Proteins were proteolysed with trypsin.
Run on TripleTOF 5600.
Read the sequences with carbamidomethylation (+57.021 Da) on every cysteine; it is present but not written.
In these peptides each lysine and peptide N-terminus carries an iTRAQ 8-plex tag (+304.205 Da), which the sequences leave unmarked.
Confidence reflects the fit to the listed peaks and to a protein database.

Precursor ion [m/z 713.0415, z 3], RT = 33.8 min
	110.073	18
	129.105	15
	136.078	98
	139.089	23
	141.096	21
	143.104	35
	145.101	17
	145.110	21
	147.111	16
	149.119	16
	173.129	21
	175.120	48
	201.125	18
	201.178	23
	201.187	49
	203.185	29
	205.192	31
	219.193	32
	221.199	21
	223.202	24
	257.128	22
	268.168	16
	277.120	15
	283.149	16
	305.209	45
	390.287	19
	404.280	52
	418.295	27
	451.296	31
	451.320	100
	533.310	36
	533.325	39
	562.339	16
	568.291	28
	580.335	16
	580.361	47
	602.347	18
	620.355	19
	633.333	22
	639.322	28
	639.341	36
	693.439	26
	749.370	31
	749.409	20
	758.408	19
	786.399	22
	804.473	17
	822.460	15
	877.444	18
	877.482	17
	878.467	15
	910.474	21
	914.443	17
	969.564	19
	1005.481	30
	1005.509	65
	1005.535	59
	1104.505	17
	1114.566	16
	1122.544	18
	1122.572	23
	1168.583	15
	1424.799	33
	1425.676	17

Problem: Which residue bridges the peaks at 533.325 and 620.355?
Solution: The gap amounts to 87.030; the matching residue is serine (S) at residue mass 87.032.

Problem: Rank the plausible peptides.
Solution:
- VESEQQYFEIEK: 99%

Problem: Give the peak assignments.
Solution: 451.320 [y1]; 136.078 [imm(Y)]; 1005.509 [b6]; 404.280 [b1]; 580.361 [y2]; 533.325 [b2]; 693.439 [y3]; 749.409 [b4]; 620.355 [b3]; 969.564 [y5]; 877.444 [b5]; 602.347 [b3-H2O]; 804.473 [y4-H2O]; 1168.583 [b7]

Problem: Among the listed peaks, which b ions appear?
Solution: b1, b2, b3, b4, b5, b6 and b7.

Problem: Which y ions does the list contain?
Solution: y1, y2, y3 and y5.